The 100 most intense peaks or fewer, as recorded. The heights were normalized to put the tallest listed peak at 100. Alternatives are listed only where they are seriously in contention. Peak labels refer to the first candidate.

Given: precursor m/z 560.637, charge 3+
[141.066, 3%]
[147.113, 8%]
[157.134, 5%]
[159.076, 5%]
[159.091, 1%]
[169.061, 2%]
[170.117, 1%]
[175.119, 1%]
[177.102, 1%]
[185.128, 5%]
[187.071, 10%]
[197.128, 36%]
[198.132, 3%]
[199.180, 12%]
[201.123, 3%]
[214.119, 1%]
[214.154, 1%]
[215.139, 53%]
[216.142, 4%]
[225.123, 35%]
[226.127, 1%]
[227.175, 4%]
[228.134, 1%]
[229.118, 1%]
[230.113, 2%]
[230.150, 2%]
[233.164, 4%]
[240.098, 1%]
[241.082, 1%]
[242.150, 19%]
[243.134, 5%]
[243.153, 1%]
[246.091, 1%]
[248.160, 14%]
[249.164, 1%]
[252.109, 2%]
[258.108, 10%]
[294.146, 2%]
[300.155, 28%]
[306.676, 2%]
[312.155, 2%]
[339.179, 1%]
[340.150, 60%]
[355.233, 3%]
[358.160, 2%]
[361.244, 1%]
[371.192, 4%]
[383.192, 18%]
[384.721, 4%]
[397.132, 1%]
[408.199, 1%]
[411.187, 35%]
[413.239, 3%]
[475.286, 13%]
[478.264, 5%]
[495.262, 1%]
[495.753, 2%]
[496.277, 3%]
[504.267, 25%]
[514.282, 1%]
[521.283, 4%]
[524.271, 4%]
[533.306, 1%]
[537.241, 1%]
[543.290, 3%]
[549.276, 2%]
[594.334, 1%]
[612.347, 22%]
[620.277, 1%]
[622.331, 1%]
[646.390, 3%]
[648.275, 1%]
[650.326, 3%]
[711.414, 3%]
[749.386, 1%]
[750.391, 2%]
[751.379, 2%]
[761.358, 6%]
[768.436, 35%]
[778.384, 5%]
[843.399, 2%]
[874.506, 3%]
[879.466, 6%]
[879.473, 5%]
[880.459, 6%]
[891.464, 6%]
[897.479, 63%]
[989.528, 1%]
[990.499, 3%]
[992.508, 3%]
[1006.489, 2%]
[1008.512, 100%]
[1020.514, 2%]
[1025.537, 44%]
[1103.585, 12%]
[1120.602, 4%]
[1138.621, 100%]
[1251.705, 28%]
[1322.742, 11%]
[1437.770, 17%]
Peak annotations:
- 147.11: y1 +K
- 248.16: y2 +T
- 361.24: y3 +I
- 475.29: y4 +N
- 612.35: y5 +H
- 306.68: y5(2+)
- 711.41: y6 +V
- 768.44: y7 +G
- 384.72: y7(2+)
- 897.48: y8 +E
- 1025.54: y9 +Q
- 1138.62: y10 +I
- 1251.71: y11 +I
- 1322.74: y12 +A
- 1437.77: y13 +D
- 243.13: b2 +EL
- 358.16: b3 +D
- 230.15: y2-H2O
- 594.33: y5-H2O
- 879.47: y8-H2O
- 1008.51: y9-NH3
- 504.27: y9-H2O(2+)
- 1120.60: y10-H2O
- 225.12: b2-H2O
- 340.15: b3-H2O
- 411.19: b4-H2O
- 524.27: b5-H2O
- 215.14: a2
- 157.13: AI-CO internal
- 159.08: DA-CO internal
- 185.13: AI internal
- 187.07: DA internal
- 199.18: II-CO internal
- 201.12: LD-CO internal
- 214.15: IQ-CO internal
- 227.18: II internal
- 228.13: NI internal
- 229.12: LD internal
- 230.11: QE-CO internal
- 240.10: QE-H2O internal
- 242.15: IQ internal
- 252.11: HN internal
- 258.11: QE internal
- 300.16: LDA internal
- 355.23: IIQ internal
- 371.19: IQE internal
- 408.20: GVHN internal
- 413.24: LDAI internal
- 216.14: a2 isotope
- 226.13: b2-H2O isotope
- 243.15: IQ internal isotope
- 249.16: y2 isotope
Best candidate: ELDAIIQEGVHNITK [0.99]
Mods: none; Cleavages seen: 13 of 14; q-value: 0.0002; Source protein: ATP-dependent RNA helicase SUPV3L1, mitochondrial (Supv3l1, Q80YD1); Protein positions: 661-675; Residues the ladder does not order: E1-L2

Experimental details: This one is from Mus musculus. The sample: material: RNA pull-down eluate from differentiated neuronal cell lysate; extract: desthiobiotinylated RNA affinity purification. The proteins underwent trypsin digestion. MS/MS acquired on Q Exactive HF. The software merged each recognised isotope cluster into one peak at charge 1.